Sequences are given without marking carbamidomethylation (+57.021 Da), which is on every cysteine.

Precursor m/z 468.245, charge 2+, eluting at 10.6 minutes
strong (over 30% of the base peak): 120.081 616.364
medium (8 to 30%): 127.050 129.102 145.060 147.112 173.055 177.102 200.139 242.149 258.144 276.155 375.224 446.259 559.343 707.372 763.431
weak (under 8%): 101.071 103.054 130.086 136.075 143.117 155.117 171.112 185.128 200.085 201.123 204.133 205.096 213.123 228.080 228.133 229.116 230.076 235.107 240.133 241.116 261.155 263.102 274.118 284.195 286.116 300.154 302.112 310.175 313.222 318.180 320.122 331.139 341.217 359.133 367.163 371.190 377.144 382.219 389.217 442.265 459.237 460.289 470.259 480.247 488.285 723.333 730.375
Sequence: GDFGIAVEK
Confidence in the match: 0.99
Other contenders: nothing close
Molecular formula: C42H66N10O14
Theoretical neutral mass: 934.4760 Da
Matched intensity: 77%
Backbone bonds with an ion: 7 of 8
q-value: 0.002
Taxon: Dictyostelium discoideum
Neutral mass: 934.475 Da
Peak annotations: 120.08 immonium F | 129.10 y1-H2O | 130.09 y1-NH3 | 143.12 int. GI-CO | 145.06 a2 | 147.11 y1 | 171.11 int. GI | 173.06 b2 | 177.10 int. FG-CO | 185.13 int. IA | 201.12 int. VE-CO | 205.10 int. FG | 229.12 int. VE | 235.11 int. DF-CO | 242.15 int. GIA | 258.14 y2-H2O | 263.10 int. DF | 276.16 y2 | 284.20 int. IAV | 300.15 int. AVE | 302.11 b3-H2O | 318.18 int. FGI | 320.12 b3 | 341.22 int. GIAV | 359.13 b4-H2O | 375.22 y3 | 377.14 b4 | 382.22 y7 2+ | 389.22 int. FGIA | 446.26 y4 | 459.24 p-H2O 2+ | 559.34 y5 | 616.36 y6 | 763.43 y7

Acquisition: The study's record names Dictyostelium discoideum and Salmonella enterica subsp. enterica serovar Typhimurium str. 14028S. Conditions of this sample: fraction: gel slice 7. For digestion, trypsin was used. These are HCD spectra acquired on Q Exactive.